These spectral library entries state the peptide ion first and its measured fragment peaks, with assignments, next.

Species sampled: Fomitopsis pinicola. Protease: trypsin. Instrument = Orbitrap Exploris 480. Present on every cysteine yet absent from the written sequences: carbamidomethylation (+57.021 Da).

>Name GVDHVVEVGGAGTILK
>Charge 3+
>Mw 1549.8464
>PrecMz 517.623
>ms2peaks
  120.081 ... 999
  129.066 ... 90 <int GA>
  129.102 ... 391 <a2>
  147.113 ... 150 <y1>
  157.097 ... 134 <b2>
  175.121 ... 156
  183.113 ... 102
  226.551 ... 398
  228.134 ... 94
  253.093 ... 112 <int DH>
  260.198 ... 261 <y2>
  274.188 ... 823
  290.165 ... 144
  326.147 ... 144
  352.162 ... 120 <int VDH>
  356.230 ... 103
  368.686 ... 85 <b7++>
  373.281 ... 86 <y3>
  381.188 ... 88 <a4>
  389.215 ... 98
  409.181 ... 188 <b4>
  439.228 ... 192
  469.315 ... 142
  480.251 ... 151
  508.251 ... 444 <b5>
  531.350 ... 468 <y5>
  566.327 ... 167
  583.357 ... 414
  602.390 ... 191 <y6>
  607.320 ... 319 <b6>
  619.305 ... 345
  637.294 ... 187
  659.410 ... 317 <y7>
  660.405 ... 119
  708.367 ... 111 <a7>
  716.430 ... 895 <y8>
  720.352 ... 969
  730.427 ... 483
  736.363 ... 906 <b7>
  819.421 ... 122
Certainty: 0.99

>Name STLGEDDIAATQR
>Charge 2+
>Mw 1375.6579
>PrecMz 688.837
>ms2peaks
  128.719 ... 140
  171.129 ... 129
  176.032 ... 155
  189.087 ... 306 <b2>
  200.489 ... 142
  226.533 ... 791
  226.566 ... 999
  253.707 ... 144
  300.158 ... 158
  420.836 ... 121
  546.300 ... 319 <y5>
  568.413 ... 116
  659.382 ... 201 <y6>
  774.422 ... 201 <y7>
  889.441 ... 313 <y8>
  1075.494 ... 999 <y10>
  1076.512 ... 399
Certainty: 0.99

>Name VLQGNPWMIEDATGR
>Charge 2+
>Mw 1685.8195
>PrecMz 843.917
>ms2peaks
  136.076 ... 170
  137.006 ... 100
  167.409 ... 95
  185.167 ... 87 <a2>
  187.144 ... 155
  195.464 ... 86
  215.140 ... 193
  226.517 ... 152
  226.541 ... 999
  434.007 ... 95
  648.293 ... 118 <y6>
  724.842 ... 103
  761.386 ... 164 <y7>
  892.430 ... 241 <y8>
  970.510 ... 124
  1078.509 ... 129 <y9>
  1175.565 ... 679 <y10>
  1197.596 ... 128
  1289.592 ... 119 <y11>
  1346.614 ... 190 <y12>
  1359.653 ... 118
Certainty: 0.99